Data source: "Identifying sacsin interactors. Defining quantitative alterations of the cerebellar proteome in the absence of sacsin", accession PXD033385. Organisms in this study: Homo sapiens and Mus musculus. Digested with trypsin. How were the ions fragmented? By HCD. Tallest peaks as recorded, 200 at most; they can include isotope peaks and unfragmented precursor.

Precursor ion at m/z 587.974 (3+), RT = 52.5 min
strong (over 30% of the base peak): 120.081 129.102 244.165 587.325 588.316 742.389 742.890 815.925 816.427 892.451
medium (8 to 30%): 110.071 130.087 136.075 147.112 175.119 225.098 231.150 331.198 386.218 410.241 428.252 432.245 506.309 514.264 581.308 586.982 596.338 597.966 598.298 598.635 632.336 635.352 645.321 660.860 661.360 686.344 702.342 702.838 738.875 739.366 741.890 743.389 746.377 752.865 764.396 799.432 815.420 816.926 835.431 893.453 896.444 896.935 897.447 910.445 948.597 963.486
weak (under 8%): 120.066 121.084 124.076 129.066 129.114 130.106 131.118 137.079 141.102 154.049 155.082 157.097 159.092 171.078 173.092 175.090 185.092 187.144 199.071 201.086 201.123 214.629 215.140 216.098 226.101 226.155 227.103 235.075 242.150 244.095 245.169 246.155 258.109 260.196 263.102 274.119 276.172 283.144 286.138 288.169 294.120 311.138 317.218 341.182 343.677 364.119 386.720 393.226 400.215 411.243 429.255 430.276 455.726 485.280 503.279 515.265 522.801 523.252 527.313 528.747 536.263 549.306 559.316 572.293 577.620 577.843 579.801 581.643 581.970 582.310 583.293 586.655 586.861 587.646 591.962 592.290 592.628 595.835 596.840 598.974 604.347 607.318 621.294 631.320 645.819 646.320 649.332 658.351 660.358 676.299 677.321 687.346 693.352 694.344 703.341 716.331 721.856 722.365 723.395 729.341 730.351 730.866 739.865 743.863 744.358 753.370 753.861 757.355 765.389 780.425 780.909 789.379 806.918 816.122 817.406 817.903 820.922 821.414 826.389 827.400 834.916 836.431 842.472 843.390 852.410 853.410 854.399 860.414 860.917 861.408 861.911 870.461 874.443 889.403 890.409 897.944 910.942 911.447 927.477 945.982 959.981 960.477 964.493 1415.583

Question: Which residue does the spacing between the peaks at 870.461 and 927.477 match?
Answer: The peaks are 57.016 apart, matching glycine (G) with residue mass 57.021.

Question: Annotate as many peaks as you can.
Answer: y1 +R at 175.119, y2 +A at 246.155, y3 +F at 393.226, y4 +L at 506.309, y5 +E at 635.352, y6 +E at 764.396, y7 +A at 835.431, y8 +G at 892.451, y9 +A at 963.486, y14 2+ at 780.425, y15 2+ +A at 815.925, b5 at 572.293, b6 +N at 686.344, b6 2+ at 343.677, b7 +L at 799.432, b7 2+ at 400.215, b8 +A at 870.461, b9 +G at 927.477, y6-H2O at 746.377, y7-H2O at 817.406, y8-H2O at 874.443, y13-NH3 2+ at 722.365, y15-H2O 2+ at 806.918, b9-NH3 at 910.445, b9-NH3 2+ at 455.726, a2 at 175.090, a8 at 842.472, parent-H2O 3+ at 581.970, internal LAG at 242.150, internal GAE at 258.109, immonium F at 120.081, immonium R at 129.114, immonium F iso1 at 121.084, parent-H2O 3+ iso1 at 582.310, b6 iso1 at 687.346, y15 2+ iso1 at 816.427, y15 2+ iso2 at 816.926, y7 iso1 at 836.431, y8 iso1 at 893.453, b9-NH3 iso1 at 911.447, y9 iso1 at 964.493

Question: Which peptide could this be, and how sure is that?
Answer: MAVRNNLAGAEELFAR [99%]

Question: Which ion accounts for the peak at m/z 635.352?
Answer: The peak at m/z 635.352 is the ion y5, which here means the last 5 residues (ELFAR), charge 1+.

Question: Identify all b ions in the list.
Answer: b5, b6, b7, b8 and b9.